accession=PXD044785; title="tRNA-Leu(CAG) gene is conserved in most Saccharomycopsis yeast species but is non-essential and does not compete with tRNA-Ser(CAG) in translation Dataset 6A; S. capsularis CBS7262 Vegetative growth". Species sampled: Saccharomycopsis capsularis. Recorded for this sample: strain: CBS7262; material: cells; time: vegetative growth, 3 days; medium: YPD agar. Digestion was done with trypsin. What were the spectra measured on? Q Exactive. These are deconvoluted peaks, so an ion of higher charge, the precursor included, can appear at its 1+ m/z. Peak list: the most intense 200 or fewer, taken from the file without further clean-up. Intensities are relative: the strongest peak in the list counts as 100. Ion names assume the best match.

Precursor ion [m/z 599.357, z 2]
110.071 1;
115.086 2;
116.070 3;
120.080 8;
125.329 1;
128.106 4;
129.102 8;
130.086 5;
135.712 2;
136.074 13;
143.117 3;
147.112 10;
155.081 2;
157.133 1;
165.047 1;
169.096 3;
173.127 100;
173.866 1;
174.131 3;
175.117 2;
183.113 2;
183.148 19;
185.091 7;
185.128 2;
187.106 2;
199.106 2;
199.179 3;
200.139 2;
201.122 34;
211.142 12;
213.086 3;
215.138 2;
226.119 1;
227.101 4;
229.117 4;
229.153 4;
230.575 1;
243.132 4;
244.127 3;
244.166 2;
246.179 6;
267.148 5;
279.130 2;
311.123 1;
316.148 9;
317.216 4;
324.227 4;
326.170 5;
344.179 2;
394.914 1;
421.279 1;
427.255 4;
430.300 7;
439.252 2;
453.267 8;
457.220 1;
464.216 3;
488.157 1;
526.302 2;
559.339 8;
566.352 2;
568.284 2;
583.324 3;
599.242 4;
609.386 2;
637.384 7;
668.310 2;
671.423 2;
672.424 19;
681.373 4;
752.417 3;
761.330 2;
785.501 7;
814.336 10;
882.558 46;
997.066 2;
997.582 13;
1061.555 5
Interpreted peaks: y1 (147.112), y2 (246.179), y3 (317.216), y4 (430.300), y5 (559.339), y6 (672.424), y7 (785.501), y8 (882.558), y9 (997.582), b2 (201.122), b3 (316.148), y1-H2O (129.102), y1-NH3 (130.086), y2-NH3 (229.153), b2-H2O (183.113), a2 (173.127), internal LA-CO (157.133), internal PL-CO (183.148), internal DP-CO (185.091), internal LA (185.128), internal PL (211.142), internal DP (213.086), internal LE-CO (215.138), internal LD (229.117), internal LE (243.132), internal PLL (324.227), internal LDP (326.170), internal LELA (427.255), internal LDPL (439.252), internal PLLE (453.267), internal PLLEL (566.352), internal PLLELA (637.384), a2 M+1 (174.131)
First choice: SLDPLLELAVK, probability 0.99
Modifications: none; Formula: C55H96N12O17; Stretches of unproven order: S1-L2